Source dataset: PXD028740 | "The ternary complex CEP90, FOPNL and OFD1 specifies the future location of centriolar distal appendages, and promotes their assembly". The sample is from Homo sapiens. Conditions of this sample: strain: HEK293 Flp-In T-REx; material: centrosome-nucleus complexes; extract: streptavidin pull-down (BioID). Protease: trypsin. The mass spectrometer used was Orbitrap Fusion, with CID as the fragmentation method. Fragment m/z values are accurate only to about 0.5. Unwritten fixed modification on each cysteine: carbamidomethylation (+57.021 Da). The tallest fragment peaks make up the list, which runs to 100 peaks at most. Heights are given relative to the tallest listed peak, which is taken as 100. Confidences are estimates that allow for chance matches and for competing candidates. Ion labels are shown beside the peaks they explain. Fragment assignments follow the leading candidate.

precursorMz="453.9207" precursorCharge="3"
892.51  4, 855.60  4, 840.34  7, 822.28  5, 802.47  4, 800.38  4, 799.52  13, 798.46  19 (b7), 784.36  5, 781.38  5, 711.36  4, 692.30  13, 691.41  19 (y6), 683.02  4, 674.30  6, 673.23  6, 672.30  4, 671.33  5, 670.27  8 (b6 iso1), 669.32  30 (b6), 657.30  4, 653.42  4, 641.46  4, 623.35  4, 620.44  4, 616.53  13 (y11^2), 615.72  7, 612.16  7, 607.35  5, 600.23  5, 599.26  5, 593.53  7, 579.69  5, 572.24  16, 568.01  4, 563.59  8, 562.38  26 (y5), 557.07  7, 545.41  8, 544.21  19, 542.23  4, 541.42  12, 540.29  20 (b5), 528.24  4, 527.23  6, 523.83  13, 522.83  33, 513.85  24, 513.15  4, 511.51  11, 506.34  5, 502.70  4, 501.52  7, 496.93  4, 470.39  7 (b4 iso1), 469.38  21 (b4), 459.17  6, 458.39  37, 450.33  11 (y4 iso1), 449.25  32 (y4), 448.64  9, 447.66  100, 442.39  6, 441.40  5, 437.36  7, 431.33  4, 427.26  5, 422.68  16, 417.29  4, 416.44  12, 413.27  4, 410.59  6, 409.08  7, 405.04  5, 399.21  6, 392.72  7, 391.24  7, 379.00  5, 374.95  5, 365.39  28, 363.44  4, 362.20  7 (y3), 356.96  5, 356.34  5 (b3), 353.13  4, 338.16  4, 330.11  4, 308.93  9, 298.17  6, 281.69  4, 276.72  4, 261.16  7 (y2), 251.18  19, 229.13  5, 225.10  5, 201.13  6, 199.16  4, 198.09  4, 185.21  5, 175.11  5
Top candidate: KNILAEELSTNK - very strong
Mods: none
Formula: C58H102N16O21
Calculated mass: 1358.7405 Da
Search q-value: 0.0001
Species: Homo sapiens